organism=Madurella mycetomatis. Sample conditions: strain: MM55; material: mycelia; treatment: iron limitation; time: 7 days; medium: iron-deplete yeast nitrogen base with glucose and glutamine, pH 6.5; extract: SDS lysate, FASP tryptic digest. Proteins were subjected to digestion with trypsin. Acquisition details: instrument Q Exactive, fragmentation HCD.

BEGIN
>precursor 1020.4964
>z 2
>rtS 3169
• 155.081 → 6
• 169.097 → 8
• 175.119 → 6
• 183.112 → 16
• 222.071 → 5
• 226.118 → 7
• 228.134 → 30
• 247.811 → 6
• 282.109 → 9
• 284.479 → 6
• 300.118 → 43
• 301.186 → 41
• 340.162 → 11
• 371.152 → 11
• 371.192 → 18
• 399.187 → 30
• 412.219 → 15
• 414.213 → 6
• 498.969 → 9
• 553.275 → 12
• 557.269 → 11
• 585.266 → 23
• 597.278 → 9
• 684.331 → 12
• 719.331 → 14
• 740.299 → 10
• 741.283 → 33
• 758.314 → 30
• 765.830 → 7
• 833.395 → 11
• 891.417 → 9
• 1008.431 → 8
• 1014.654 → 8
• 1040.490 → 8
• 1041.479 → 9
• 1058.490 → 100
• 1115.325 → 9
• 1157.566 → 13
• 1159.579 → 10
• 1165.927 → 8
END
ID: GAVAPSDVWVPAGNTGMEPGK
Probability: 90%
Mods: none; Monoisotopic mass: 2038.9782 Da; Precursor mass error: +0.0 ppm; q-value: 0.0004; Source protein: 60S acidic ribosomal protein P0 (MMYC01_207371, A0A175VXJ7); Protein's organism: Madurella mycetomatis; Specificity: one end was not made by the enzyme; Residues whose order the peaks leave open: G1-V3, A4-W9, P11-G13, T15-E18, P19-K21
What each peak is: 301.186 y3, 719.331 y7, 833.395 y8, 1058.490 y11, 1157.566 y12, 228.134 b3, 412.219 y4-H2O, 1040.490 y11-H2O, 1041.479 y11-NH3, 226.118 internal PAG, 282.109 internal PSD-H2O, 300.118 internal PSD, 340.162 internal PAGN, 399.187 internal PSDV, 585.266 internal PSDVW, 684.331 internal PSDVWV